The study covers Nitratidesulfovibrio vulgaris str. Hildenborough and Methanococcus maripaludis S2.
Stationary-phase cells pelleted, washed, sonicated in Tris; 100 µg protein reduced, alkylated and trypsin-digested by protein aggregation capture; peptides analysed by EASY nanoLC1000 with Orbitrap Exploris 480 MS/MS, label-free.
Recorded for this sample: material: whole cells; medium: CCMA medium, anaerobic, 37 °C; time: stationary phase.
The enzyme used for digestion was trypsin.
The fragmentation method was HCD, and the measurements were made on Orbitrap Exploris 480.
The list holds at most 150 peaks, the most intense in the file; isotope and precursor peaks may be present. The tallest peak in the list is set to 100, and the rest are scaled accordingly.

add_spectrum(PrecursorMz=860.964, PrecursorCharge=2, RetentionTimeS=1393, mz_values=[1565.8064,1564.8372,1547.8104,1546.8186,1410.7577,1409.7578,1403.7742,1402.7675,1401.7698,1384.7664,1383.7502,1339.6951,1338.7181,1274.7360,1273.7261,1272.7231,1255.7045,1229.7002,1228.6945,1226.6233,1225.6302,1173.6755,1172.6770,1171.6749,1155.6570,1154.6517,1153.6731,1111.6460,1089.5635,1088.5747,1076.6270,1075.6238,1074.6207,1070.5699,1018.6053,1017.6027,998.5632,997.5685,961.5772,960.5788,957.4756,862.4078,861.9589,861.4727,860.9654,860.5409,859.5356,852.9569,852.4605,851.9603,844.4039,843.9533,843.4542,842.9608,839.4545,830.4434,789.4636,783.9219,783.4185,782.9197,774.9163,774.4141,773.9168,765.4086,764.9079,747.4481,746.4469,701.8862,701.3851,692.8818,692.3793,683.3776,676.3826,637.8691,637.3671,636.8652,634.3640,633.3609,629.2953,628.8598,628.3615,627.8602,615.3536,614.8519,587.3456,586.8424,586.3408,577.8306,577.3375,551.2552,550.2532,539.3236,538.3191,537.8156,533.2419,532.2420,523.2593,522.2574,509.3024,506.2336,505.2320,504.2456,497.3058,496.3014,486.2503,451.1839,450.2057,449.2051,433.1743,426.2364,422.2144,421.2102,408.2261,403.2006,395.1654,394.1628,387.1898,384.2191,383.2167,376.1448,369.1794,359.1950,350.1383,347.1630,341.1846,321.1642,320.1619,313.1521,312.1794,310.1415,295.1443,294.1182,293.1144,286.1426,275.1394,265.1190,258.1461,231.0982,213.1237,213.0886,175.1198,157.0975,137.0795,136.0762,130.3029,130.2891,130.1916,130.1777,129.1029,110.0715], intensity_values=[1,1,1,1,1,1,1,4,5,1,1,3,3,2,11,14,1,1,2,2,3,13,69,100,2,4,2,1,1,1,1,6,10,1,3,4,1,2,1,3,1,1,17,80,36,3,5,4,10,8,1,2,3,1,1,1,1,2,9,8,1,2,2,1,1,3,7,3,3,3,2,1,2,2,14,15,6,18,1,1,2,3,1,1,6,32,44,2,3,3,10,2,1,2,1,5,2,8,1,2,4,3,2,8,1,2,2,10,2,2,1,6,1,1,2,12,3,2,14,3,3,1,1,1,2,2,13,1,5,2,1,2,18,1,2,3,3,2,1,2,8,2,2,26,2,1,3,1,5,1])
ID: GVYETPGGTLIHIAHR
How sure: secure
Other possibilities: none
Elemental formula: C77H121N23O22 | Theoretical neutral mass: 1719.9057 Da | Cleavages seen: 13 of 15 | Protein: Argininosuccinate synthase (argG, P61522) | Location: 271-286 | Organism: Nitratidesulfovibrio vulgaris
Peak assignments: {"1171.6749": "y11+", "1172.6770": "y11+ isotope", "586.3408": "y11++", "860.9654": "prec++", "586.8424": "y11++ isotope", "136.0762": "Y immonium", "293.1144": "YE internal", "633.3609": "y5+", "636.8652": "y12++", "383.2167": "y3+", "637.3671": "y12++ isotope", "1272.7231": "y12+", "1173.6755": "y11+ 2nd isotope", "320.1619": "b3+", "394.1628": "YET internal", "1273.7261": "y12+ isotope", "852.4605": "prec-H2O++ isotope", "1074.6207": "y10+", "449.2051": "b4+", "550.2532": "b5+", "783.4185": "y14++ isotope", "175.1198": "y1+", "851.9603": "prec-H2O++", "496.3014": "y4+", "782.9197": "y14++", "522.2574": "a5+", "746.4469": "y6+", "421.2102": "a4+", "587.3456": "y11++ 2nd isotope", "1075.6238": "y10+ isotope", "634.3640": "y5+ isotope", "532.2420": "b5-H2O+", "1401.7698": "y13+", "129.1029": "a2+", "312.1794": "y2+", "1154.6517": "y11-NH3+", "1402.7675": "y13+ isotope", "1017.6027": "y9+", "852.9569": "prec-H2O++ 2nd isotope", "701.3851": "y13++", "701.8862": "y13++ isotope", "265.1190": "YE-CO internal", "960.5788": "y8+", "627.8602": "y12-H2O++", "1225.6302": "b12+", "747.4481": "y6+ isotope", "692.8818": "y13-H2O++ isotope", "551.2552": "b5+ isotope", "577.3375": "y11-H2O++", "1018.6053": "y9+ isotope", "1338.7181": "b13+", "783.9219": "y14++ 2nd isotope", "628.3615": "y12-H2O++ isotope", "384.2191": "y3+ isotope", "395.1654": "YET internal isotope", "294.1182": "YE internal isotope", "539.3236": "PGGTLI internal", "637.8691": "y12++ 2nd isotope", "1153.6731": "y11-H2O+", "1226.6233": "b12+ isotope", "692.3793": "y13-H2O++", "1274.7360": "y12+ 2nd isotope", "450.2057": "b4+ isotope", "523.2593": "a5+ isotope", "577.8306": "y11-NH3++", "426.2364": "PGGTL internal", "157.0975": "b2+", "1155.6570": "y11-NH3+ isotope", "213.0886": "ET-H2O internal", "321.1642": "b3+ isotope", "537.8156": "y10++", "137.0795": "Y immonium isotope", "497.3058": "y4+ isotope", "231.0982": "ET internal", "961.5772": "y8+ isotope", "538.3191": "y10++ isotope", "533.2419": "b5-H2O+ isotope", "1546.8186": "b15+", "1409.7578": "b14+", "509.3024": "y9++", "1547.8104": "b15+ isotope", "629.2953": "b6-H2O+", "110.0715": "H immonium", "957.4756": "b10-H2O+", "313.1521": "TPGG internal", "422.2144": "a4+ isotope", "1410.7577": "b14+ isotope", "1403.7742": "y13+ 2nd isotope", "1088.5747": "b11+", "1383.7502": "y13-H2O+", "1564.8372": "y14+", "764.9079": "b15-H2O++", "765.4086": "b15-H2O++ isotope", "628.8598": "y12-H2O++ 2nd isotope", "1076.6270": "y10+ 2nd isotope", "1255.7045": "y12-NH3+"}